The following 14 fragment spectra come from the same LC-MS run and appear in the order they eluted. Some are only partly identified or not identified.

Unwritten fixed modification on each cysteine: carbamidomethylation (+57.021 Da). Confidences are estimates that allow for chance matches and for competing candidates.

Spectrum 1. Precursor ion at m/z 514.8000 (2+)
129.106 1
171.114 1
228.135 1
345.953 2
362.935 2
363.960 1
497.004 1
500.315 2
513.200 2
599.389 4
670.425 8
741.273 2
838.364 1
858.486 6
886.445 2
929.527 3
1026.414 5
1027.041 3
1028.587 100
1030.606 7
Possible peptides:
  VAGMAVAGKPK 99%
Modifications: none
Matched intensity: 81%
Bonds covered: 6 of 10
Measured neutral mass: 1027.585 Da
Ion assignments:
  171.11 b2
  228.14 b3
  500.32 y5
  599.39 y6
  670.43 y7
  858.49 y9
  929.53 y10
  1028.59 precursor

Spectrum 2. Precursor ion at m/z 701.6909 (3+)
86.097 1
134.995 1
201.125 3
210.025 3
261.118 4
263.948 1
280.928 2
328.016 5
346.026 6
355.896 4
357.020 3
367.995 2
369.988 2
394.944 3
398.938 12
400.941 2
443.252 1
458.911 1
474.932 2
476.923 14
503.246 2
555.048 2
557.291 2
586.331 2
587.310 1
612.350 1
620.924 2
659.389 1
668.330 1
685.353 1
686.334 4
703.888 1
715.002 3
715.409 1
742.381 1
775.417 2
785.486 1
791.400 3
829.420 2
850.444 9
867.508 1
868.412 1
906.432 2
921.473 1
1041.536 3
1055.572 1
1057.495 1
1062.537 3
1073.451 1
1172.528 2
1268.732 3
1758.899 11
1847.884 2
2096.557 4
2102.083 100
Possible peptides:
  VRINETVNDRDGGSVTNTR 90%
Modifications: none
Matched intensity: 6%
Bonds covered: 6 of 18
Measured neutral mass: 2102.051 Da
Ion assignments:
  86.10 imm(L/I)
  612.35 b5
  685.35 b12++
  791.40 y8
  906.43 y9
  1041.54 b9
  1062.54 y10
  1847.88 y17

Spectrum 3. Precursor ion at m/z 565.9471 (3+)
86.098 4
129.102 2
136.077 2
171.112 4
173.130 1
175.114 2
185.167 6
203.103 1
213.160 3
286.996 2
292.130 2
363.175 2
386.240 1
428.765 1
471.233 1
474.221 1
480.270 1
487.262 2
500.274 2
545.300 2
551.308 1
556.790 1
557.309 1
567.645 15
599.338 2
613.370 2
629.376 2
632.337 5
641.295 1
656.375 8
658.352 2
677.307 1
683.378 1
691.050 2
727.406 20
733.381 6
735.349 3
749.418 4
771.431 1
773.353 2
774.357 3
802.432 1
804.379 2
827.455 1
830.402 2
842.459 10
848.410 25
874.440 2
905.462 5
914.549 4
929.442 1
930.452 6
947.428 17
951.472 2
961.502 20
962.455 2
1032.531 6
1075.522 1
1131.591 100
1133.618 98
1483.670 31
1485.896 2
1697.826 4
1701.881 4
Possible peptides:
  VIMYNKPDGEICTR 90%
Modifications: only the fixed ones
Matched intensity: 19%
Bonds covered: 4 of 13
Measured neutral mass: 1694.819 Da
Ion assignments:
  86.10 imm(L/I)
  136.08 imm(Y)
  185.17 a2
  213.16 b2
  474.22 y8++
  735.35 y6
  848.41 precursor++
  947.43 y8
  1075.52 y9
  1483.67 y12

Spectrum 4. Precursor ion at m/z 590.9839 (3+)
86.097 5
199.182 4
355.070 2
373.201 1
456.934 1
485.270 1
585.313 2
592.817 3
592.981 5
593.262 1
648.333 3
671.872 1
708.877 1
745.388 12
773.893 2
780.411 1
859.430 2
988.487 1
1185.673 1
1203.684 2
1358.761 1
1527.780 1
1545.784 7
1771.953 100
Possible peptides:
  LVKLNTNENPYGPSPK 90%
Modifications: none
Matched intensity: 17%
Bonds covered: 6 of 15
Measured neutral mass: 1769.930 Da
Ion assignments:
  86.10 imm(L/I)
  373.20 y7++
  485.27 y5
  585.31 precursor-NH3+++
  648.33 y6
  745.39 y7
  859.43 y8
  988.49 y9
  1527.78 b14

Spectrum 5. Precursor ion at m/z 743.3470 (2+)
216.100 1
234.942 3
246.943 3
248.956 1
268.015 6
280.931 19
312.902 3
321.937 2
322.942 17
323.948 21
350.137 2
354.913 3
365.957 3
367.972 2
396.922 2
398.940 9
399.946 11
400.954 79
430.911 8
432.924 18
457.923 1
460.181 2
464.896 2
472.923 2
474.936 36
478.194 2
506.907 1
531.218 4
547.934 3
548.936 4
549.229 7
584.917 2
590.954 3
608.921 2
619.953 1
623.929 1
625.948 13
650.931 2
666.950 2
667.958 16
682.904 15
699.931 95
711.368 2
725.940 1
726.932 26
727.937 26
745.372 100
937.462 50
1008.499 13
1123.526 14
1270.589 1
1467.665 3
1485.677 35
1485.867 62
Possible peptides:
  GASFDAPESTAAAYK 90%
Modifications: none
Matched intensity: 17%
Bonds covered: 5 of 14
Measured neutral mass: 1484.679 Da
Ion assignments:
  216.10 b3
  460.18 b5-H2O
  478.19 b5
  531.22 b6-H2O
  549.23 b6
  711.37 y7
  937.46 y9
  1008.50 y10
  1123.53 y11
  1270.59 y12
  1485.68 precursor

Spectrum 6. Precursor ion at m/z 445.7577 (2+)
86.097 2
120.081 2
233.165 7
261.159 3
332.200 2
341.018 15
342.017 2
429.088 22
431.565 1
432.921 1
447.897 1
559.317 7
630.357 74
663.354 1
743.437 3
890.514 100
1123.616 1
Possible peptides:
  FLALAEAR 75%
  FLAIAEAR 15%
Measured neutral mass: 889.501 Da
Ion assignments (first sequence):
  86.10 imm(L/I)
  120.08 imm(F)
  233.17 a2
  261.16 b2
  332.20 b3
  559.32 y5
  630.36 y6
  743.44 y7
  890.51 precursor

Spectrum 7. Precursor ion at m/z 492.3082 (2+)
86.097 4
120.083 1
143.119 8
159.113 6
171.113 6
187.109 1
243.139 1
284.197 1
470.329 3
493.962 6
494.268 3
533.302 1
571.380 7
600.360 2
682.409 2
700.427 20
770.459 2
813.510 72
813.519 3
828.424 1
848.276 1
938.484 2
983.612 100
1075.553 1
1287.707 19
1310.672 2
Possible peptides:
  AVLETPLLK 99%
Modifications: none
Matched intensity: 81%
Bonds covered: 4 of 8
Measured neutral mass: 982.602 Da
Ion assignments:
  86.10 imm(L/I)
  143.12 a2
  171.11 b2
  284.20 b3
  470.33 y4
  571.38 y5
  682.41 y6-H2O
  700.43 y6
  813.51 y7
  983.61 precursor

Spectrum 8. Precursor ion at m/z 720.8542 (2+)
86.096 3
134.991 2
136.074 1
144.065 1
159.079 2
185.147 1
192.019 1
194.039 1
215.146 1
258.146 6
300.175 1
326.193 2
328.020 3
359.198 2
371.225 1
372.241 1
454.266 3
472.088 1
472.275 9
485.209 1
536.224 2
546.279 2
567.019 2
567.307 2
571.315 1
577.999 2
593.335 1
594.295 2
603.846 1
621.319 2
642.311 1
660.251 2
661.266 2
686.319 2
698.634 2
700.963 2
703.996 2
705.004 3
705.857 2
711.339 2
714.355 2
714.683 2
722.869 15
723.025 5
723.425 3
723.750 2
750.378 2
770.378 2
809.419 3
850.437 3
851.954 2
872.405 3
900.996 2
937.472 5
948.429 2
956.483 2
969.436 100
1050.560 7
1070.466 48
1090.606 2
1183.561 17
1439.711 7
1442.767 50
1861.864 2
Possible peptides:
  SAVITPADFNDYK 90%
Modifications: none
Matched intensity: 53%
Bonds covered: 5 of 12
Measured neutral mass: 1439.694 Da
Ion assignments:
  86.10 imm(L/I)
  136.07 imm(Y)
  159.08 b2
  258.15 b3
  371.23 b4
  454.27 b5-H2O
  472.28 b5
  686.32 y5
  969.44 y8
  1070.47 y9
  1183.56 y10

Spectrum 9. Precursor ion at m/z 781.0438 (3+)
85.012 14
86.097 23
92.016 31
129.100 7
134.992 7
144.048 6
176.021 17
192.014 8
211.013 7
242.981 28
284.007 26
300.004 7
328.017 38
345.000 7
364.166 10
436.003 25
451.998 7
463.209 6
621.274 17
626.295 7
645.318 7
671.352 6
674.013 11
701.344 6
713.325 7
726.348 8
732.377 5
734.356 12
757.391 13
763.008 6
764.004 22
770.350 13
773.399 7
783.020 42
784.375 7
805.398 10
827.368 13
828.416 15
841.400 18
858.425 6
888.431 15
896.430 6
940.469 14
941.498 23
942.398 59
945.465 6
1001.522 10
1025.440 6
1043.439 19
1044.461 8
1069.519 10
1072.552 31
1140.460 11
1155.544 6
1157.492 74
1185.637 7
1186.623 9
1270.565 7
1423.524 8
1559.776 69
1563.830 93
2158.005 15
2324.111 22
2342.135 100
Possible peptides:
  LAPGKETMLMINTNGGSYVCGK 90%
Modifications: only the fixed ones
Matched intensity: 15%
Bonds covered: 10 of 21
Measured neutral mass: 2340.110 Da
Ion assignments:
  86.10 imm(L/I)
  129.10 y1-H2O
  364.17 y3
  626.30 y5
  713.33 y6
  770.35 y7
  827.37 y8
  828.42 b8
  858.43 b17++
  941.50 b9
  1025.44 y10-NH3
  1069.52 b20++
  1072.55 b10
  1185.64 b11

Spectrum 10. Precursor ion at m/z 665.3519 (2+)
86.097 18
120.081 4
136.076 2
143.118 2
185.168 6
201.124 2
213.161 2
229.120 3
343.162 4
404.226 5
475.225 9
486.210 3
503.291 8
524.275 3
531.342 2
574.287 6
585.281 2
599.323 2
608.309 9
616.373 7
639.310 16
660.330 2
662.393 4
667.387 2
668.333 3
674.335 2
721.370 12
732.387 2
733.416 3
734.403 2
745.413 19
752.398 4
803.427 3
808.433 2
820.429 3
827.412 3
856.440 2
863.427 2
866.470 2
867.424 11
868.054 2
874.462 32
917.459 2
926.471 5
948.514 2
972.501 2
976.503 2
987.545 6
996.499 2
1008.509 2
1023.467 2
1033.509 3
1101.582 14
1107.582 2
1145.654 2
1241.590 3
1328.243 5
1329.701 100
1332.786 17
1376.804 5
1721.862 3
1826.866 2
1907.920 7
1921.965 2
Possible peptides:
  VENLEELVSAAR 99%
Modifications: none
Matched intensity: 55%
Bonds covered: 7 of 11
Measured neutral mass: 1328.689 Da
Ion assignments:
  86.10 imm(L/I)
  201.12 a2
  229.12 b2
  343.16 b3
  404.23 y4
  503.29 y5
  585.28 b5
  616.37 y6
  745.41 y7
  827.41 b7
  856.44 y8-H2O
  874.46 y8
  926.47 b8
  987.55 y9
  996.50 b9-NH3
  1101.58 y10
  1329.70 precursor

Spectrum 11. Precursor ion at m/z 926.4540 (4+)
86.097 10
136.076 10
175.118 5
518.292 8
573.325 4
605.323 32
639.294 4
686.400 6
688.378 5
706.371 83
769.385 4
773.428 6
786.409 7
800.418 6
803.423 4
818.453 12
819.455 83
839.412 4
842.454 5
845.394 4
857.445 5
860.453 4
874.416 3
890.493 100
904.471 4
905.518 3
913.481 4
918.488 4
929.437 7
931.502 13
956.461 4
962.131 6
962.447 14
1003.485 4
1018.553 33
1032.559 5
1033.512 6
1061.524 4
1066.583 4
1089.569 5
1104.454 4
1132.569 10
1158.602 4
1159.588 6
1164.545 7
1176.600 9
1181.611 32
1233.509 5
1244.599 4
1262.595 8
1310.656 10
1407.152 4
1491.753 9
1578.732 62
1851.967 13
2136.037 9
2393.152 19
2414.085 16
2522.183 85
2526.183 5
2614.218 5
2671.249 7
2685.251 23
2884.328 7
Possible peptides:
  MRTLALSSATGSLSDADRTSNQEEYQALTSELTR 99%
Modifications: none
Matched intensity: 75%
Bonds covered: 21 of 33
Measured neutral mass: 3701.787 Da
Ion assignments:
  86.10 imm(L/I)
  136.08 imm(Y)
  175.12 y1
  518.29 y4
  573.33 b5
  605.32 y5
  686.40 b6
  706.37 y6
  773.43 b7
  819.46 y7
  839.41 b17++
  842.45 b8-H2O
  860.45 b8
  890.49 y8
  913.48 b9-H2O
  931.50 b9
  962.13 b27+++
  1018.55 y9
  1032.56 b10
  1089.57 b11
  1158.60 b12-H2O
  1159.59 b12-NH3
  1176.60 b12
  1181.61 y10
  1310.66 y11
  1407.15 b26++
  1491.75 b15
  2136.04 b21
  2393.15 b23
  2414.09 y21
  2522.18 b24
  2614.22 y23
  2671.25 y24
  2685.25 b25
  2884.33 b27

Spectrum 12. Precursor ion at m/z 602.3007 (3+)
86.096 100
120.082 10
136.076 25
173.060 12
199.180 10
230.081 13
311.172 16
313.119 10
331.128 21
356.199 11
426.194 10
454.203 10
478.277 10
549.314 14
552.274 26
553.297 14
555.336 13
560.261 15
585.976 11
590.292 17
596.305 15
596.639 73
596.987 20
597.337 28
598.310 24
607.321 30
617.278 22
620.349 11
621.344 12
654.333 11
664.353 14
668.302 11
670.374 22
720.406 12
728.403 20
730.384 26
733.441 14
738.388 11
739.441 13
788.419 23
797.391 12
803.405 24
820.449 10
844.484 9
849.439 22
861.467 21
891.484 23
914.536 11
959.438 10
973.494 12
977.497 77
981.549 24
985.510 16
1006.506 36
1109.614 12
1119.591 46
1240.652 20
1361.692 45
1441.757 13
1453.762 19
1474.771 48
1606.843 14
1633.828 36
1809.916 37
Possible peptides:
  DGGTINQIDYMVHTLK 90%
Modifications: none
Matched intensity: 33%
Bonds covered: 7 of 15
Measured neutral mass: 1803.880 Da
Ion assignments:
  86.10 imm(L/I)
  136.08 imm(Y)
  230.08 b3
  313.12 b4-H2O
  331.13 b4
  356.20 y6-NH3++
  426.19 b5-H2O
  596.31 precursor-H2O+++
  668.30 b7-H2O
  728.40 y6
  788.42 y13++
  891.48 y7
  1006.51 y8
  1119.59 y9
  1361.69 y11
  1474.77 y12

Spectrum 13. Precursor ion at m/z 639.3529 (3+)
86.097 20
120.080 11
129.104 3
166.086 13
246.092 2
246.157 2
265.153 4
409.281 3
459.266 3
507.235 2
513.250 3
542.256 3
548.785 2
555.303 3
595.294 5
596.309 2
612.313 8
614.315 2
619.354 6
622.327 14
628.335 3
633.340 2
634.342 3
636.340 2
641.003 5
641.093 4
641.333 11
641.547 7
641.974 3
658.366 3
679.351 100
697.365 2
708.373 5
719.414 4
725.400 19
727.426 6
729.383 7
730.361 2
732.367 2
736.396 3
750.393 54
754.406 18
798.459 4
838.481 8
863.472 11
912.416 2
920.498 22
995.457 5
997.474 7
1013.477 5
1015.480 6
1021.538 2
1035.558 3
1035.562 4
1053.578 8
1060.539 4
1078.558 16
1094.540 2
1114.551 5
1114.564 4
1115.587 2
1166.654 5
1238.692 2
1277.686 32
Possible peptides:
  MNAPVVIIGTGLAGYNVAR 99%
Modifications: none
Matched intensity: 66%
Bonds covered: 13 of 18
Measured neutral mass: 1915.037 Da
Ion assignments:
  86.10 imm(L/I)
  246.09 b2
  246.16 y2
  409.28 int PVVI
  459.27 y4
  513.25 b5
  595.29 b6-NH3
  612.31 b6
  622.33 y5
  633.34 precursor-H2O+++
  679.35 y6
  708.37 b7-NH3
  725.40 b7
  750.39 y7
  838.48 b8
  863.47 y8
  920.50 y9
  1021.54 y10
  1035.56 b11-H2O
  1053.58 b11
  1060.54 y11-H2O
  1078.56 y11
  1166.65 b12
  1277.69 b14-NH3

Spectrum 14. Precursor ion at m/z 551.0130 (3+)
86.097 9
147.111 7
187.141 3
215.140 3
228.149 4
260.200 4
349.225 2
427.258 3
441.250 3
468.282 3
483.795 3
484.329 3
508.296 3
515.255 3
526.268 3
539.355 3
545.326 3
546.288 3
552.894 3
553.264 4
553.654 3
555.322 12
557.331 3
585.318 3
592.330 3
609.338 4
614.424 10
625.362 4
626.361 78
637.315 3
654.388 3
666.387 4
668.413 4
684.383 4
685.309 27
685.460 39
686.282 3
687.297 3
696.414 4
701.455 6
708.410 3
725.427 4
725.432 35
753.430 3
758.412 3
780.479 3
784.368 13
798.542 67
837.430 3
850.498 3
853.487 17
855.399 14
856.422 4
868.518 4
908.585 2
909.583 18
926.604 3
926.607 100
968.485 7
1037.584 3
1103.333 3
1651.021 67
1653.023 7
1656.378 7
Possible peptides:
  KGAALNAVQLAQLLIK 99%
Modifications: none
Matched intensity: 56%
Bonds covered: 9 of 15
Measured neutral mass: 1650.017 Da
Ion assignments:
  86.10 imm(L/I)
  147.11 y1
  187.14 y3++
  260.20 y2
  483.80 b10++
  555.32 b6
  609.34 b7-NH3
  614.42 y5
  626.36 b7
  685.46 y6
  696.41 b14++
  708.41 b8-NH3
  725.43 b8
  798.54 y7
  853.49 b9
  909.58 y8-NH3
  926.60 y8
  1651.02 precursor

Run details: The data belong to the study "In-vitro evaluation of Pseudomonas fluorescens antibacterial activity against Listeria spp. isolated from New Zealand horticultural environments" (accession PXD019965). Source organism: Pseudomonas fluorescens. Cultures grown 24 h in BHI broth, pelleted; whole-cell lysates urea-denatured, cysteines alkylated with iodoacetamide, trypsin digested; nanoLC-MS/MS on TripleTOF 6600 with information-dependent acquisition, ProteinPilot search against UniProt P. fluorescens. Sample details: material: cells; medium: BHI broth; time: 24 h growth; extract: whole-cell lysate, tryptic digest. Digestion of the proteins employed trypsin. The peptides were measured on TripleTOF 6600.